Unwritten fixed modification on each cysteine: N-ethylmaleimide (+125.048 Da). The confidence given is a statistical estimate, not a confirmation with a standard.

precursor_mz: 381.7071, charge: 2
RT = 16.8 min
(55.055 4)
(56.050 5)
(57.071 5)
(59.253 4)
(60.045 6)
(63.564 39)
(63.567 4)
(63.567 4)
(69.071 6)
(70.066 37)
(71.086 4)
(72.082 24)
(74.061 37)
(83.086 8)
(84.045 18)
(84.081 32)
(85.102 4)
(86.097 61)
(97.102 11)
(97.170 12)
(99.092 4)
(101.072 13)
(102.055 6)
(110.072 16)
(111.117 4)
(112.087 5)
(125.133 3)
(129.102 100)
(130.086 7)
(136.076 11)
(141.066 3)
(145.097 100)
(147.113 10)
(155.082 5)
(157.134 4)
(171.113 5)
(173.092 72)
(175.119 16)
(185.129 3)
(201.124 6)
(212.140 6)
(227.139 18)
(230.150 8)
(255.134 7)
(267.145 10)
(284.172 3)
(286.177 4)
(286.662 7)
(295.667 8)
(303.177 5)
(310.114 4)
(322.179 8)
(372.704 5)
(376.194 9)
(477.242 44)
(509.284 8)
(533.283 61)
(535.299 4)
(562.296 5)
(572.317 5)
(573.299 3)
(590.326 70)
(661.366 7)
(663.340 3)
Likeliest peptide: TALTNSR
Estimated probability: 98%
Chemical formula: C30H55N11O12; Error: -4.6 ppm; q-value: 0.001; Taxon: Drosophila melanogaster; Residues the ladder does not order: N5-S6
Assigned peaks: 175.12 y1 | 376.19 y3 | 477.24 y4 | 590.33 y5 | 295.67 y5++ | 661.37 y6 | 173.09 b2 | 286.18 b3 | 572.32 y5-H2O | 573.30 y5-NH3 | 286.66 y5-H2O++ | 322.18 y6-H2O++ | 155.08 b2-H2O | 74.06 a1 | 145.10 a2 | 372.70 parent-H2O++ | 157.13 internal AL-CO | 185.13 internal AL | 60.05 imm S | 86.10 imm L/I | 112.09 imm R-NH3

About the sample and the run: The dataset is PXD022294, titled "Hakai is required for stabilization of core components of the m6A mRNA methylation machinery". The sample under study is from Drosophila melanogaster. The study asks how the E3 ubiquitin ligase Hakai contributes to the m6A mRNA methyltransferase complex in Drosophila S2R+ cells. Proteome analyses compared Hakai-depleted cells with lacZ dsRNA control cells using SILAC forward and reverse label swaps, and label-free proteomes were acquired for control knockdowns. Sample details: strain: S2R+; material: cells; genotype: control knockdown (lacZ dsRNA). Proteins were digested with trypsin. Fragmentation by HCD; spectra measured on Q Exactive Plus.